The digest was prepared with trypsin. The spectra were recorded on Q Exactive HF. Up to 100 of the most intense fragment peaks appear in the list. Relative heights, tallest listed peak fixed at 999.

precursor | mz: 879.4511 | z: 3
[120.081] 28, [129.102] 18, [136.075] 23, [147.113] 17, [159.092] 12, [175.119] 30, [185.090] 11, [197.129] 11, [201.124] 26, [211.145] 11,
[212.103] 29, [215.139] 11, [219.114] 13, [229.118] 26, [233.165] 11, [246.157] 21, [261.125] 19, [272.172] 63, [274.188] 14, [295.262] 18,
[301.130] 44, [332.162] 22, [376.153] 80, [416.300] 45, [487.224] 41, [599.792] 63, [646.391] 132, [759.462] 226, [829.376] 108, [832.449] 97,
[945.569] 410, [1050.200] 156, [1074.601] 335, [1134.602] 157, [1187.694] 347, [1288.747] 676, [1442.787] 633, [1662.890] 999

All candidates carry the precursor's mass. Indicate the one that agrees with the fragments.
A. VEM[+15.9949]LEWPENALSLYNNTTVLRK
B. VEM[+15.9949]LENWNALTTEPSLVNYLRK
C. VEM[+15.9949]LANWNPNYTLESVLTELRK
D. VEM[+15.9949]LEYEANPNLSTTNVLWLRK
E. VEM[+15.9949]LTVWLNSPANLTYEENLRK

Candidate C.

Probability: 0.99
What each peak is:
y14: 1662.890
y11: 1288.747
y8: 945.569
y10: 1187.694
y9: 1074.601
y6: 759.462
y5: 646.391
b3: 376.153
y3: 416.300
internal NW: 301.130
internal NP: 212.103
b2: 229.118
a2: 201.124
immonium Y: 136.075
internal M[+15.9949]LA: 332.162
internal M[+15.9949]L: 261.125
y1-H2O: 129.102
y1: 147.113
immonium W: 159.092
internal TL: 215.139
internal TL-H2O: 197.129